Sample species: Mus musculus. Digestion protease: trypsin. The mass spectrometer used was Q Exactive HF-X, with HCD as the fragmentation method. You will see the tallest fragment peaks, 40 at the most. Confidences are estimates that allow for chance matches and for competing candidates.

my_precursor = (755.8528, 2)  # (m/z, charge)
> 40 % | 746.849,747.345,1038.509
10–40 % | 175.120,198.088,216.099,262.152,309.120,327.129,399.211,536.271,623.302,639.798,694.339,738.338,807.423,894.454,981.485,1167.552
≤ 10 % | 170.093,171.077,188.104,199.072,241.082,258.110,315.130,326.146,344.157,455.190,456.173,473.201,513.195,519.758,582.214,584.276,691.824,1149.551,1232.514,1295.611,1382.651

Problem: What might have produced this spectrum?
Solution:
* QSQEGSSLASHHSR (confidence 99%)

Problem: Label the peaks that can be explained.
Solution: 175.120 [y1]; 188.104 [a2]; 198.088 [b2-18]; 199.072 [b2-17]; 216.099 [b2]; 258.110 [int(QE)]; 262.152 [y2]; 315.130 [int(QEG)]; 326.146 [b3-18]; 327.129 [b3-17]; 344.157 [b3]; 399.211 [y3]; 455.190 [b4-18]; 456.173 [b4-17]; 473.201 [b4]; 513.195 [b5-17]; 519.758 [y10(2+)]; 536.271 [y4]; 584.276 [y11(2+)]; 623.302 [y5]; 639.798 [y12-17(2+)]; 691.824 [y13(2+)]; 694.339 [y6]; 746.849 [parent-18(2+)]; 747.345 [parent-17(2+)]; 807.423 [y7]; 894.454 [y8]; 981.485 [y9]; 1038.509 [y10]; 1149.551 [y11-18]; 1167.552 [y11]; 1295.611 [y12]; 1382.651 [y13]